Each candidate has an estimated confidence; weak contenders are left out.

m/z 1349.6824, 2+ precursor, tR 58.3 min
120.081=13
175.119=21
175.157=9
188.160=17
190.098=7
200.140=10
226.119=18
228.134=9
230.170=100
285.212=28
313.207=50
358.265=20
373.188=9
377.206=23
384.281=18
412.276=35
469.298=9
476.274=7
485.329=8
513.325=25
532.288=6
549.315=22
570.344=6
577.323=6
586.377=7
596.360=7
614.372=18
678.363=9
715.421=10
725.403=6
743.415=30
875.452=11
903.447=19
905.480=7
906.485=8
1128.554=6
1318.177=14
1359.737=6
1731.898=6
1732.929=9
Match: (tmt)-M(ox)VTTEC(cam)PQFVQNINIENLFR
ID confidence: 0.90
Molecular formula: C115[13C]4H189N30[15N]O36S2 | Bonds covered: 8 of 19 | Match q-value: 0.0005 | Protein match: Protein S100-A8 (S100a8, P27005) | Residues: 37-56 | Organism: Mus musculus | Measured neutral mass: 2697.350 Da
Peak labels:
mz,ion
175.119,y1
549.315,y4
905.480,y7
1359.737,y11
377.206,b1
476.274,b2
577.323,b3
678.363,b4
532.288,y4-NH3
412.276,b2-CH4SO
513.325,b3-CH4SO
614.372,b4-CH4SO
743.415,b5-CH4SO
903.447,b6-CH4SO
1128.554,b8-CH4SO
120.081,Imm-F
230.170,intact tag
906.485,y7 M+1

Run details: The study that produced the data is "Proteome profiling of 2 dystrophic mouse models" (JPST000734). The analysed material came from Mus musculus. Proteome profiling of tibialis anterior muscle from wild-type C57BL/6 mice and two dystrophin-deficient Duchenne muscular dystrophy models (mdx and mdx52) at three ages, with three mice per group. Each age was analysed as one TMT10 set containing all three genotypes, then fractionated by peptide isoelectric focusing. Experimental condition: strain: C57BL/6 background; material: tibialis anterior muscle; health: mixed: healthy and Duchenne muscular dystrophy models; time: 80 weeks of age; multiplexed genotypes: wild type, mdx, mdx52 (3 mice each); fraction: IEF fraction 48. The digesting enzyme was trypsin. Recorded with HCD fragmentation (instrument: Q Exactive).